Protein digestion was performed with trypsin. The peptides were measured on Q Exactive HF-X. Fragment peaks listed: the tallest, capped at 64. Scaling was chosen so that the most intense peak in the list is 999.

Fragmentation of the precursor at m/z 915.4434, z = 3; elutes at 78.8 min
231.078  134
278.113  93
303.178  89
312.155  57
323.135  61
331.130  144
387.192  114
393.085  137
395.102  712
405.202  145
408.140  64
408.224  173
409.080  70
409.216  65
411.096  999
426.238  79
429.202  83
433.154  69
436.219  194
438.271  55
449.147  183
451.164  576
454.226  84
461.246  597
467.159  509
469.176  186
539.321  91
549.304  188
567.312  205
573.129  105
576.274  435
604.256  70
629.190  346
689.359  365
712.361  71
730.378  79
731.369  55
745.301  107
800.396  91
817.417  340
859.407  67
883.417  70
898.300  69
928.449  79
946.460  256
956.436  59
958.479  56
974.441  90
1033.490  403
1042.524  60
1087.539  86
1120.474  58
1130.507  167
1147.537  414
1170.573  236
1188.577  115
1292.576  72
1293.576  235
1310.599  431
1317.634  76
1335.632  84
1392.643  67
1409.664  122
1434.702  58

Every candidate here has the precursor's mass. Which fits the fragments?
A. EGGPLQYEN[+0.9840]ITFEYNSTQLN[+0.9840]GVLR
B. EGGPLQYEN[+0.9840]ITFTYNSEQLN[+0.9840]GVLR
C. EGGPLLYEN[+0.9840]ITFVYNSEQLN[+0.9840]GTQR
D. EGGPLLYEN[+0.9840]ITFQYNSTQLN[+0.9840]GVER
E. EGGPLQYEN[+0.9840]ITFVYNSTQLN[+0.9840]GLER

C, that is, EGGPLLYEN[+0.9840]ITFVYNSEQLN[+0.9840]GTQR. Matching the b and y ions to the spectrum gives 1 for A, 1 for B, 19 for C, 9 for D and 1 for E.

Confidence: near certain, 98%
Identified fragments: 303.178 y2; 461.246 y4; 576.274 y5; 689.359 y6; 817.417 y7; 409.216 y7 2+; 946.460 y8; 1033.490 y9; 1147.537 y10; 1310.599 y11; 1409.664 y12; 454.226 b5; 567.312 b6; 730.378 b7; 974.441 b9; 1087.539 b10; 1188.577 b11; 1335.632 b12; 1434.702 b13; 800.396 y7-NH3; 928.449 y8-H2O; 1130.507 y10-NH3; 1292.576 y11-H2O; 1293.576 y11-NH3; 1392.643 y12-NH3; 323.135 b4-H2O; 436.219 b5-H2O; 549.304 b6-H2O; 712.361 b7-H2O; 956.436 b9-H2O; 1170.573 b11-H2O; 1317.634 b12-H2O; 426.238 a5; 539.321 a6; 278.113 internal-YN; 408.140 internal-YEN[+0.9840]